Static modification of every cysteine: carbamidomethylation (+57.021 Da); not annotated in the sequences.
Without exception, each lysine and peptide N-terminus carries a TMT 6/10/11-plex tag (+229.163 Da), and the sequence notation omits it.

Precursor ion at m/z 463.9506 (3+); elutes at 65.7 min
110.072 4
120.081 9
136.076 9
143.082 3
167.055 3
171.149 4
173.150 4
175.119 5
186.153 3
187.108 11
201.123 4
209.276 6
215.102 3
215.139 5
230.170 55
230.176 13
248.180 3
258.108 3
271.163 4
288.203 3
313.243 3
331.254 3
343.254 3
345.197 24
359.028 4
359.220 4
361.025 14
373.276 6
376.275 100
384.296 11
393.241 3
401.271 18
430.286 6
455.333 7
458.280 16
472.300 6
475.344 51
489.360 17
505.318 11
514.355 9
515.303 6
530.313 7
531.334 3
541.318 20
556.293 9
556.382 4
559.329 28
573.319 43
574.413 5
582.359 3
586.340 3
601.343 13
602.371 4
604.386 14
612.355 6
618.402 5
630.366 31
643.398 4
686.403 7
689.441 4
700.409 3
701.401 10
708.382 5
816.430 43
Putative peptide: DLTAADVVK
Conf.: confident, 99%
PTMs: only the fixed ones; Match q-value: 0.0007; Protein: RalA-binding protein 1 (RALBP1, Q15311); Location: 153-161; Precursor neutral mass: 1388.830 Da
Peak labels:
- internal-AA, 143.082
- internal-DV-CO, 187.108
- internal-DV, 215.102
- internal-LT, 215.139
- cleaved tag, 230.170
- internal-AAD, 258.108
- b1, 345.197
- y1, 376.275
- a2, 430.286
- b2, 458.280
- y2, 475.344
- a3, 531.334
- b3-H2O, 541.318
- b3, 559.329
- y3, 574.413
- a4, 602.371
- b4-H2O, 612.355
- b4, 630.366
- y4, 689.441
- b5, 701.401
- b6, 816.430

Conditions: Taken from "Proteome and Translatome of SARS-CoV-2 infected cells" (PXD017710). The sample material stems from Homo sapiens. Experimental condition: run type: fraction series; material: cells; fraction: 3. Digestion protease: trypsin. Which instrument and fragmentation? Q Exactive HF and HCD.